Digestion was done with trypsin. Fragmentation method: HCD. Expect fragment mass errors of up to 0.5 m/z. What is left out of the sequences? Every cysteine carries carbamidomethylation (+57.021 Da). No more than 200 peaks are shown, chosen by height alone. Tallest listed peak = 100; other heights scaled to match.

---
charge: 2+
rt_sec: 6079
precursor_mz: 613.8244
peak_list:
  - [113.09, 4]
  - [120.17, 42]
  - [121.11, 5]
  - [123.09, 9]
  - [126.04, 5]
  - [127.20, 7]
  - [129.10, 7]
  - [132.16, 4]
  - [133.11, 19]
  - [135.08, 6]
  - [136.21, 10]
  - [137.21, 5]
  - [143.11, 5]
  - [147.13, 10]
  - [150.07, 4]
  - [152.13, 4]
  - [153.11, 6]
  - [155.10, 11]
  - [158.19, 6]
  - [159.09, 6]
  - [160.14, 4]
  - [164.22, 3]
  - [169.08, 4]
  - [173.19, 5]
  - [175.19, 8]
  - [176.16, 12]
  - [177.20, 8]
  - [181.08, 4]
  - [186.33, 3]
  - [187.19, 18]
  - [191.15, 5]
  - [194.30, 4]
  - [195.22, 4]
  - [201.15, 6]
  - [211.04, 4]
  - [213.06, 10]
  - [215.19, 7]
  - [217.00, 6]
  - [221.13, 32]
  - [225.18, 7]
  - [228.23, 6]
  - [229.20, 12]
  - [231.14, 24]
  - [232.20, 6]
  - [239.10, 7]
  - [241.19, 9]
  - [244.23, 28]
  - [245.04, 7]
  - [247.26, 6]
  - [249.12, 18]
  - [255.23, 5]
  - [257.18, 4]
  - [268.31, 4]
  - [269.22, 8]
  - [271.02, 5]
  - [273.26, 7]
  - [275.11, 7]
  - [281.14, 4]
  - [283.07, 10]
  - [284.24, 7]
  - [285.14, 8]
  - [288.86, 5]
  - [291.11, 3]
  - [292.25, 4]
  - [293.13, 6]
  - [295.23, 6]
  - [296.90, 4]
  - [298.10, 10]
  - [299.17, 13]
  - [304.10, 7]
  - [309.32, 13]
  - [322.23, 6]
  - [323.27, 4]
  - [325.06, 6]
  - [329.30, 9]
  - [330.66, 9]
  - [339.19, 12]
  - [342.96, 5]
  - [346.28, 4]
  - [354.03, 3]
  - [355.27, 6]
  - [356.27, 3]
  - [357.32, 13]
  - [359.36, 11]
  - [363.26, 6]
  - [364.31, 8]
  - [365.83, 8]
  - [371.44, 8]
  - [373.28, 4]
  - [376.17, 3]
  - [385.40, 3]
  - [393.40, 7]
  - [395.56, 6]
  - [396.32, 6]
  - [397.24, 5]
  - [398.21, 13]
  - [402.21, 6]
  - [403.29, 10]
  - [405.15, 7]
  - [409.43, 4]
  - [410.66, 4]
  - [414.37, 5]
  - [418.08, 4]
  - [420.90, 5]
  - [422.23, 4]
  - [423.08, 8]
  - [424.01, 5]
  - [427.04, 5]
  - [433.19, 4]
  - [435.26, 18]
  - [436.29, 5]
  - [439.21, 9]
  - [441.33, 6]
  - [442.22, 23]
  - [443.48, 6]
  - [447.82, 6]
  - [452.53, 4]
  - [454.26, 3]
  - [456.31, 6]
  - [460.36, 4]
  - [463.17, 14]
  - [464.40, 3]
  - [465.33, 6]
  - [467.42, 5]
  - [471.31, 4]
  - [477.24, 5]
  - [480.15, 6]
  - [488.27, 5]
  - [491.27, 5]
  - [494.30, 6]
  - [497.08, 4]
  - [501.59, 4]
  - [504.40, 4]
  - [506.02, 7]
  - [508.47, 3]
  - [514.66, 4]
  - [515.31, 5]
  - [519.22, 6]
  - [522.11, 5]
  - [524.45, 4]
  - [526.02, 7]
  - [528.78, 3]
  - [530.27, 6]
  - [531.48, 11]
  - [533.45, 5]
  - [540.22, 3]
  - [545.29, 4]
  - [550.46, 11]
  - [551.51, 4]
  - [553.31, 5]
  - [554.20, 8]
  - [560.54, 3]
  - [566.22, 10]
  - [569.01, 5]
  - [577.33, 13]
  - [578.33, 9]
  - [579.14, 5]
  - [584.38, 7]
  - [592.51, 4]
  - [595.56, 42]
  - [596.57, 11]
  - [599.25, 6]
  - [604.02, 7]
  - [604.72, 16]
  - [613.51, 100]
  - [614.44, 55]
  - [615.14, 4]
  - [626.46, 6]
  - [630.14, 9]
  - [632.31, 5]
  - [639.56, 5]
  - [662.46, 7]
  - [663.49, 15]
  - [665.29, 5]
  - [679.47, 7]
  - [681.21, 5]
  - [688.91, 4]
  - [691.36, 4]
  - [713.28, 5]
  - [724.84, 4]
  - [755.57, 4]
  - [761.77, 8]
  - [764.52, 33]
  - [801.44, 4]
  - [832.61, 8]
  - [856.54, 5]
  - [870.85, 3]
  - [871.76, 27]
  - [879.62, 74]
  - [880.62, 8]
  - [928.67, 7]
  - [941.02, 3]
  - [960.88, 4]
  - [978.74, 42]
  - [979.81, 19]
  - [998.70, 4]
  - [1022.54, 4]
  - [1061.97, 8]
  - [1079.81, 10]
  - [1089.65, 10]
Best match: FTVDTLDFLR
Confidence: very strong
PTMs: none | Cleavages seen: 7 of 9 | Observed mass: 1225.634 Da
Matched peaks: [(175.19, "y1"), (221.13, "a2"), (231.14, "b2-H2O"), (249.12, "b2"), (435.26, "y3 or a4"), (463.17, "b4"), (550.46, "y4"), (551.51, "y4 M+1"), (663.49, "y5"), (764.52, "y6"), (879.62, "y7"), (880.62, "y7 M+1"), (978.74, "y8"), (979.81, "y8 M+1"), (1079.81, "y9")]